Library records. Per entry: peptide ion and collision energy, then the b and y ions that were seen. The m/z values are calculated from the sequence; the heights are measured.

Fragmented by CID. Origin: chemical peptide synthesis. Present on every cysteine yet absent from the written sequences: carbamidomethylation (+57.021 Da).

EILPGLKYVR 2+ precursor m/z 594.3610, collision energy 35
243.134 (130) "b2"
274.187 (10) "y2"
356.218 (30) "b3"
368.229 (30) "y6^2+"
416.756 (999) "y7^2+"
437.251 (80) "y3"
473.298 (460) "y8^2+"
529.840 (90) "y9^2+"
565.346 (100) "y4"
623.376 (10) "b6"
678.430 (30) "y5"
735.451 (90) "y6"
832.504 (829) "y7"
945.588 (80) "y8"
1013.603 (20) "b9"

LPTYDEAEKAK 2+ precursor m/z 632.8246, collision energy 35
211.144 (10) "b2"
218.150 (20) "y2"
312.192 (20) "b3"
346.245 (40) "y3"
475.255 (50) "b4"
477.232 (40) "y8^2+"
527.756 (240) "y9^2+"
546.325 (80) "y5"
559.772 (80) "b10^2+"
576.283 (999) "y10^2+"
590.282 (110) "b5"
675.367 (90) "y6"
719.325 (20) "b6"
790.394 (150) "y7"
919.404 (50) "b8"
953.457 (100) "y8"
1047.499 (40) "b9"
1054.505 (170) "y9"
1118.536 (50) "b10"
1151.558 (20) "y10"

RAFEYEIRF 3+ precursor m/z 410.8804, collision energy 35
166.086 (559) "y1"
218.139 (30) "y3^2+"
228.146 (40) "b2"
252.632 (100) "b4^2+"
282.661 (130) "y4^2+"
322.187 (190) "y2"
334.164 (420) "b5^2+"
364.192 (410) "y5^2+"
375.214 (160) "b3"
398.685 (699) "b6^2+"
428.714 (60) "y6^2+"
435.271 (999) "y3"
455.227 (120) "b7^2+"
502.248 (30) "y7^2+"
504.257 (849) "b4"
533.277 (529) "b8^2+"
564.314 (609) "y4"
667.320 (220) "b5"
727.377 (100) "y5"
796.362 (50) "b6"

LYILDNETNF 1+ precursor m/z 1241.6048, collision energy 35
381.177 (20) "y3"
390.239 (50) "b3"
503.323 (80) "b4"
510.219 (20) "y4"
618.350 (250) "b5"
624.262 (190) "y5"
732.393 (150) "b6"
739.289 (170) "y6"
852.373 (519) "y7"
861.435 (649) "b7"
962.483 (480) "b8"
965.457 (410) "y8"
1076.526 (999) "b9"
1128.521 (10) "y9"

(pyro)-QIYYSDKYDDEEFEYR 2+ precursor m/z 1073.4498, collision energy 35
338.182 (200) "y2"
388.187 (90) "b3"
467.225 (70) "y3"
522.737 (30) "b8^2+"
551.250 (90) "b4"
614.293 (270) "y4"
637.764 (30) "b10^2+"
638.282 (60) "b5"
697.299 (160) "y10^2+"
743.336 (220) "y5"
753.309 (20) "b6"
754.812 (70) "y11^2+"
766.807 (10) "b12^2+"
798.328 (190) "y12^2+"
872.378 (789) "y6"
879.860 (270) "y13^2+"
881.404 (30) "b7"
904.862 (10) "b14^2+"
961.392 (270) "y14^2+"
987.405 (569) "y7"
1017.934 (60) "y15^2+"
1044.467 (200) "b8"
1102.432 (669) "y8"
1159.494 (280) "b9"
1265.496 (999) "y9"
1274.521 (380) "b10"
1393.591 (230) "y10"
1403.564 (30) "b11"
1508.618 (180) "y11"
1532.606 (50) "b12"
1595.650 (200) "y12"
1679.675 (10) "b13"
1758.713 (30) "y13"
1808.717 (50) "b14"
1971.781 (10) "b15"

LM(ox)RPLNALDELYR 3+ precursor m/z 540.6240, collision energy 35
175.119 (20) "y1"
261.127 (20) "b2"
314.186 (20) "b5^2+"
338.182 (150) "y2"
348.172 (50) "y5^2+"
371.207 (120) "b6^2+"
404.714 (90) "y6^2+"
406.726 (460) "b7^2+"
417.228 (50) "b3"
440.232 (90) "y7^2+"
451.266 (170) "y3"
463.268 (659) "b8^2+"
497.254 (40) "y8^2+"
514.281 (20) "b4"
520.781 (340) "b9^2+"
553.796 (10) "y9^2+"
580.309 (230) "y4"
585.303 (100) "b10^2+"
602.322 (50) "y10^2+"
627.365 (50) "b5"
641.845 (70) "b11^2+"
680.373 (190) "y11^2+"
695.336 (999) "y5"
723.376 (10) "b12^2+"
741.408 (50) "b6"
753.890 (110) "y12^2+"
808.420 (190) "y6"
812.445 (180) "b7"
879.457 (40) "y7"
925.529 (50) "b8"
993.500 (10) "y8"

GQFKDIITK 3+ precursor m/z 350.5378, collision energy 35
147.113 (60) "y1"
181.126 (70) "y3^2+"
186.087 (200) "b2"
231.129 (40) "b4^2+"
237.668 (40) "y4^2+"
248.160 (210) "y2"
288.642 (50) "b5^2+"
295.181 (30) "y5^2+"
333.156 (180) "b3"
345.184 (709) "b6^2+"
359.229 (40) "y6^2+"
361.245 (430) "y3"
401.727 (110) "b7^2+"
432.763 (999) "y7^2+"
452.250 (50) "b8^2+"
461.251 (110) "b4"
474.329 (50) "y4"
496.792 (70) "y8^2+"
576.278 (70) "b5"
589.356 (30) "y5"
689.362 (100) "b6"